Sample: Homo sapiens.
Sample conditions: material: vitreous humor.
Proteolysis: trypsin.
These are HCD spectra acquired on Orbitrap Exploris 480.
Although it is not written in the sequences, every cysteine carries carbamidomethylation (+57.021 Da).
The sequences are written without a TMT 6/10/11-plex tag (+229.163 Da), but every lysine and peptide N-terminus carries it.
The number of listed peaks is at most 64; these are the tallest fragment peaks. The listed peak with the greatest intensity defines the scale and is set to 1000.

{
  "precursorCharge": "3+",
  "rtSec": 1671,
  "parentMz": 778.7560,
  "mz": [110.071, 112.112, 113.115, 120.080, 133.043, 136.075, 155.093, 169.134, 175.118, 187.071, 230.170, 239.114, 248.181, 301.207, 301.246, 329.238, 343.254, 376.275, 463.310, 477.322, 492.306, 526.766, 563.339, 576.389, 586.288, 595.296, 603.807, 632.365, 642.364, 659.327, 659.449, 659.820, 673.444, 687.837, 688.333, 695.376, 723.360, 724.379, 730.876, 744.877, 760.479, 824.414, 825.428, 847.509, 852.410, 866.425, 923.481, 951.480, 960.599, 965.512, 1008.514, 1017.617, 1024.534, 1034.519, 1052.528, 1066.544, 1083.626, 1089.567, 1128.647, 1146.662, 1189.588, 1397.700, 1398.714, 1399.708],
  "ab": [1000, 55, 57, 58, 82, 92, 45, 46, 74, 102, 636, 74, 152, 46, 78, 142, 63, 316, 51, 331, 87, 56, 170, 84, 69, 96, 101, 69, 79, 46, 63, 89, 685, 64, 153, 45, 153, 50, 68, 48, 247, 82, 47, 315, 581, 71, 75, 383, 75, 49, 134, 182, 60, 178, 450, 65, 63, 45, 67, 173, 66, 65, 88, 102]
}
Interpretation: VYACEVTHQGLSSPVTK (prob. 99%)
Monoisotopic mass: 2333.2455 Da | Precursor mass error: +0.3 ppm | Intensity explained: 72% | Backbone bonds with an ion: 15 of 16 | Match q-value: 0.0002 | Order taken from the database: C4-E5
Fragment assignments: {"imm. H": 110.071, "imm. C(cam)": 133.043, "imm. Y": 136.075, "whole tag": 230.170, "int(TH)": 239.114, "a1": 301.246, "b1": 329.238, "y1": 376.275, "y2": 477.322, "b2": 492.306, "b3": 563.339, "y3": 576.389, "b8-H2O^2": 586.288, "b8^2": 595.296, "b9^2": 659.327, "y4": 673.444, "b10^2": 687.837, "y5": 760.479, "a5": 824.414, "y6": 847.509, "b5": 852.410, "a6": 923.481, "b6": 951.480, "y7": 960.599, "y8": 1017.617, "a7": 1024.534, "b7-H2O": 1034.519, "b7": 1052.528, "y9-NH3": 1128.647, "b8": 1189.588}